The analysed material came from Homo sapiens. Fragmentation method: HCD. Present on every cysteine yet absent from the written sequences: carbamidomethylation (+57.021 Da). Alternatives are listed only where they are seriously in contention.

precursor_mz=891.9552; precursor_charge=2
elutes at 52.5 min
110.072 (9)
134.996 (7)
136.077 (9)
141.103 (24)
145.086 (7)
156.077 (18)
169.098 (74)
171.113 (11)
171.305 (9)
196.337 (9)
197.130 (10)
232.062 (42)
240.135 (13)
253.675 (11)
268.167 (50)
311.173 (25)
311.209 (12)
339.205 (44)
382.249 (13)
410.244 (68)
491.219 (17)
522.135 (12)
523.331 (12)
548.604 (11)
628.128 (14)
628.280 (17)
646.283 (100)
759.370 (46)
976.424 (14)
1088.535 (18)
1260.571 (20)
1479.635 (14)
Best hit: PAVAALGDLTDLPTYEH
Confidence in the match: almost certain
Close rivals: none found
PTMs: none
Calculated mass: 1781.8836 Da
Error: +6.9 ppm
Matched intensity: 74%
Cleavages seen: 9 of 16
Source protein: Mitochondrial-processing peptidase subunit alpha (PMPCA, Q10713)
Species: Homo sapiens
Precursor neutral mass: 1781.896 Da
Annotation: 110.072: Imm-H, 136.077: Imm-Y, 141.103: a2, 156.077: y1, 169.098: b2, 171.113: internal AV, 268.167: b3, 311.209: a4, 339.205: b4, 382.249: a5, 410.244: b5, 491.219: internal PTYE, 523.331: b6, 628.280: y5-H2O, 646.283: y5, 759.370: y6, 1088.535: y9, 1260.571: y11